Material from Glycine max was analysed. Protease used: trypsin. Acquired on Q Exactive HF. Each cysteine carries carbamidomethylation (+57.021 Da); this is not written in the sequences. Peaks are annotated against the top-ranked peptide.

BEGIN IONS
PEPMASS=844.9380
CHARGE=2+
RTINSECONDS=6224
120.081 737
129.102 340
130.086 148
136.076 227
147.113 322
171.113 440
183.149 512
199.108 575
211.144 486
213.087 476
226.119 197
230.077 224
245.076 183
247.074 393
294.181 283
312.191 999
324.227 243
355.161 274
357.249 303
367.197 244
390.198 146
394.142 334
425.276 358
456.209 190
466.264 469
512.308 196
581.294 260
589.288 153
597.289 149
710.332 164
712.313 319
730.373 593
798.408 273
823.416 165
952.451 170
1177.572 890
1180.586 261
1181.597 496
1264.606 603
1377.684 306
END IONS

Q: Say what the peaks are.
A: 147.113 [y1 +K]; 367.197 [y3 +GY]; 466.264 [y4 +V]; 581.294 [y5 +D]; 710.332 [y6 +E]; 823.416 [y7 +L]; 952.451 [y8 +E]; 1177.572 [y10 +PQ]; 589.288 [y10++]; 1264.606 [y11 +S]; 1377.684 [y12 +L]; 199.108 [b2 +TP]; 312.191 [b3 +I]; 425.276 [b4 +L]; 512.308 [b5 +S]; 129.102 [y1-H2O]; 130.086 [y1-NH3]; 294.181 [b3-H2O]; 171.113 [a2]; 183.149 [PI-CO internal]; 211.144 [PI internal]; 226.119 [PQ internal]; 245.076 [ED internal]; 324.227 [PIL internal]; 355.161 [PQE internal]; 597.289 [PQELE internal]; 712.313 [PQELED internal]; 136.076 [imm(Y)]

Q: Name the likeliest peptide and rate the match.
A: TPILSPQELEDVGYK
Estimated probability: 99%
Other candidates: none in contention

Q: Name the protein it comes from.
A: Uncharacterized protein (C6THV3), residues 221 to 235 (shared; other genes: 1).

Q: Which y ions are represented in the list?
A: y1, y3, y4, y5, y6, y7, y8, y10, y11 and y12.

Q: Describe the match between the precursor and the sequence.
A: The calculated m/z equals 844.9407; accordingly, the error equals -3.2 ppm.